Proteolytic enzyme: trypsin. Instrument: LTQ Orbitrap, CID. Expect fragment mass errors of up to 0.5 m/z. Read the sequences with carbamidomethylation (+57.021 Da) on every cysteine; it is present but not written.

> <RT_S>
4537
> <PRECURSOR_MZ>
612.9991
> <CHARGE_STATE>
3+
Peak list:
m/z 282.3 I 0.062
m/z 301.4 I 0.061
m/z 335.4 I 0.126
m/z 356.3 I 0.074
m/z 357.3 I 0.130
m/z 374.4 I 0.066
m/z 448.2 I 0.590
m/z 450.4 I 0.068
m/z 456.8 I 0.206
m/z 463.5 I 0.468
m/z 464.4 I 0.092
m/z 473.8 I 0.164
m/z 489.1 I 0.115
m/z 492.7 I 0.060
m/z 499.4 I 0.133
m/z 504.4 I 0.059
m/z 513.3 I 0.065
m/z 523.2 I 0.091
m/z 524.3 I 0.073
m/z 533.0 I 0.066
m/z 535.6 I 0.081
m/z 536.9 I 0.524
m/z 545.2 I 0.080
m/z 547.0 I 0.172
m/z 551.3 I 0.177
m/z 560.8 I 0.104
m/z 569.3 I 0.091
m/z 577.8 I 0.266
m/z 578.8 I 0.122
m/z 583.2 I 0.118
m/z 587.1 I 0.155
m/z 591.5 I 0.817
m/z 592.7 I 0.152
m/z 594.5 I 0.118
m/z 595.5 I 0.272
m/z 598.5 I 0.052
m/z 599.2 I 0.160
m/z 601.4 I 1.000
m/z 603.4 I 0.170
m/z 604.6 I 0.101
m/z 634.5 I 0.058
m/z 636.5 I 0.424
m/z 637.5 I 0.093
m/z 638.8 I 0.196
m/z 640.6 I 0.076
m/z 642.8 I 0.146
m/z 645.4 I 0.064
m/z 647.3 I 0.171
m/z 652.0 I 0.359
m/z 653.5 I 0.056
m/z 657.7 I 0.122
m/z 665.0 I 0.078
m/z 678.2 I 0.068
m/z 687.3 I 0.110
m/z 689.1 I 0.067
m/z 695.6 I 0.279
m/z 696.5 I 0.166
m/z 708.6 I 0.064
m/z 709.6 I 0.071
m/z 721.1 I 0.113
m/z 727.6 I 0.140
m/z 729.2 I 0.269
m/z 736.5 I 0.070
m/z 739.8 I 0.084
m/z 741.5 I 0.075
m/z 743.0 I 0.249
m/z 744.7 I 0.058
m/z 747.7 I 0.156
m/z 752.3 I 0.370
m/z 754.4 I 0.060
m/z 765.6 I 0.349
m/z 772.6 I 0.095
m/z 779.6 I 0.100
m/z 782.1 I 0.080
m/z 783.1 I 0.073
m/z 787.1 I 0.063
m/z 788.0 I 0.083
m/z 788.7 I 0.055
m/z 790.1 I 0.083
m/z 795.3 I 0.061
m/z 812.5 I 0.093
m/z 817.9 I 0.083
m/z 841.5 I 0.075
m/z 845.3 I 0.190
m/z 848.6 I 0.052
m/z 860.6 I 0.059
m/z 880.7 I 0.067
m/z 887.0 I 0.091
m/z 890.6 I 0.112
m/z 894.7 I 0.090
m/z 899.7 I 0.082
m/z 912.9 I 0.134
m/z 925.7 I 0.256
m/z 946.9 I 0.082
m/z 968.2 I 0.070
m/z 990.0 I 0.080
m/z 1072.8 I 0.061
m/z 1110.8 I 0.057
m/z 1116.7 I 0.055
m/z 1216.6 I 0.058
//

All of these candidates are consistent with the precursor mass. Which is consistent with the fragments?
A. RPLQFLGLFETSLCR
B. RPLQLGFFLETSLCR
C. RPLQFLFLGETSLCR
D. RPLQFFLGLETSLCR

A (RPLQFLGLFETSLCR). Matching the b and y ions to the spectrum gives 19 for A, 15 for B, 13 for C and 14 for D.

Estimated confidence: 99%
Marked peaks: y2 335.4 | y3 448.2 | y7(2+) 456.8 | b8(2+) 463.5 | y4 535.6 | b9(2+) 536.9 | y10(2+) 598.5 | b10(2+) 601.4 | y5 636.5 | y5 iso1 637.5 | b11(2+) 652.0 | b12(2+) 695.6 | b13(2+) 752.3 | y6 765.6 | b7 812.5 | b8 925.7 | b9 1072.8